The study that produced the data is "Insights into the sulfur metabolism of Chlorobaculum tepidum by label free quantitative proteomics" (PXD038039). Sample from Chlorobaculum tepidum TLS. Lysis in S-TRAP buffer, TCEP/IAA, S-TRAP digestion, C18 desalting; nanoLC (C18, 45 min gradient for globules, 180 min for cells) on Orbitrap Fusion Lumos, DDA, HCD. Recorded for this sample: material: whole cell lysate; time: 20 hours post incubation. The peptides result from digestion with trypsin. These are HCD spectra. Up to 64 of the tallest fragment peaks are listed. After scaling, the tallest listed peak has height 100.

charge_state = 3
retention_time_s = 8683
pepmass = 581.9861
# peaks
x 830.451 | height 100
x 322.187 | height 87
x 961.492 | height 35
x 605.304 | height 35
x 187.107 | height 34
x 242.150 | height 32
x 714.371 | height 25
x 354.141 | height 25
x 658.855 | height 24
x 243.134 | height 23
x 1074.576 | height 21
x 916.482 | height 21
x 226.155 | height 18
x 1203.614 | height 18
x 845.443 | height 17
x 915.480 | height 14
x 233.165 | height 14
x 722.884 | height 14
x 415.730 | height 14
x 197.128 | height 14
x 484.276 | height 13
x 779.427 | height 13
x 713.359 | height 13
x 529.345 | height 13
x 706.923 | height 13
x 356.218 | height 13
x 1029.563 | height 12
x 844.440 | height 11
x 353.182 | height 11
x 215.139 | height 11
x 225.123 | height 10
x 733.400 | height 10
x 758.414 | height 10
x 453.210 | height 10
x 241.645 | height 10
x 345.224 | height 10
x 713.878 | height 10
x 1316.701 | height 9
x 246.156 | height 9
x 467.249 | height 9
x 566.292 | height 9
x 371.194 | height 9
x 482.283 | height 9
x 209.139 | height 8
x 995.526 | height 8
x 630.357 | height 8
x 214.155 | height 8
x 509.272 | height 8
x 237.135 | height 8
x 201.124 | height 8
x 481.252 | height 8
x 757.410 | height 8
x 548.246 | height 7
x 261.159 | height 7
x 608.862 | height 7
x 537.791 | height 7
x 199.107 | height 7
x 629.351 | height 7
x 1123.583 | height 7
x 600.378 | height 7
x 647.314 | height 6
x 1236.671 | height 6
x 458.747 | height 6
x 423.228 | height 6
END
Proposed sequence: SVIQLEIMPKPADFR [99%]
PTMs: none; Molecular formula: C79H130N20O22S; Monoisotopic mass: 1742.9389 Da; Matched intensity: 63%; Cleavages seen: 10 of 14; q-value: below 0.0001; Source protein: Glutamate synthase, small subunit (gltD-2, Q8KFC5); Location: 316-330; Protein's organism: Chlorobaculum tepidum; Order taken from the database: S1-V2, P11-D13, F14-R15
Identified fragments: [(322.19, "y2"), (605.30, "y5"), (733.40, "y6"), (830.45, "y7"), (415.73, "y7^2+"), (961.49, "y8"), (481.25, "y8^2+"), (1074.58, "y9"), (537.79, "y9^2+"), (1203.61, "y10"), (1316.70, "y11"), (658.86, "y11^2+"), (722.88, "y12^2+"), (779.43, "y13^2+"), (187.11, "b2"), (713.88, "y12-H2O^2+"), (714.37, "y12-NH3^2+"), (214.16, "int. IQ-CO"), (215.14, "int. LE-CO"), (225.12, "int. LE-H2O"), (226.16, "int. PK"), (242.15, "int. IQ"), (243.13, "int. LE"), (353.18, "int. QLE-H2O"), (356.22, "int. LEI"), (371.19, "int. QLE"), (484.28, "int. IQLE"), (509.27, "int. PKPAD")]